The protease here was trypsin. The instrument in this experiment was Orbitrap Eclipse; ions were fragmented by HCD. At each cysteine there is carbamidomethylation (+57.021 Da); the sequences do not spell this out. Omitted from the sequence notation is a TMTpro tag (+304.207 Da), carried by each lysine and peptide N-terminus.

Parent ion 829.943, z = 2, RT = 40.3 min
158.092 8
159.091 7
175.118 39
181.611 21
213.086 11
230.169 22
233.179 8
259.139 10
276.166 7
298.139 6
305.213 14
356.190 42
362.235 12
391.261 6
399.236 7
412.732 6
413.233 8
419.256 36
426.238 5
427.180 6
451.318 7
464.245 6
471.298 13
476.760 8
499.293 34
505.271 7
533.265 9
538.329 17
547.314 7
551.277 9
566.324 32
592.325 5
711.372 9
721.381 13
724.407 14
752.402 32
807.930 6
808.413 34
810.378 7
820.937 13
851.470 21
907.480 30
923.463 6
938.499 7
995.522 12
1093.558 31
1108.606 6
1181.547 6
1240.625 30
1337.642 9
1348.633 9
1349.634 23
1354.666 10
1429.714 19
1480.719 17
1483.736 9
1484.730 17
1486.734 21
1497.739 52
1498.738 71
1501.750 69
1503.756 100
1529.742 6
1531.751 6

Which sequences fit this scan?
1) NFWVSGLSSTTR | 99%

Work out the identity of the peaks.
{"y1 +R": 175.118, "y2 +T": 276.166, "y4 +ST": 464.245, "y5 +S": 551.277, "y7 +GL": 721.381, "y8 +S": 808.413, "y9 +V": 907.480, "y10 +W": 1093.558, "y11 +F": 1240.625, "b1 +N": 419.256, "b2 +F": 566.324, "b3 +W": 752.402, "b4 +V": 851.470, "b5 +S": 938.499, "b6 +G": 995.522, "b7 +L": 1108.606, "y1-NH3": 158.092, "y2-NH3": 259.139, "y5-H2O": 533.265, "a1": 391.261, "a2": 538.329, "a3": 724.407, "precursor-H2O++": 820.937, "Imm-W": 159.091, "whole tag": 305.213}

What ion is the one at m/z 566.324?
m/z 566.324 corresponds to b2, i.e. the first 2 residues (NF), charge 1+.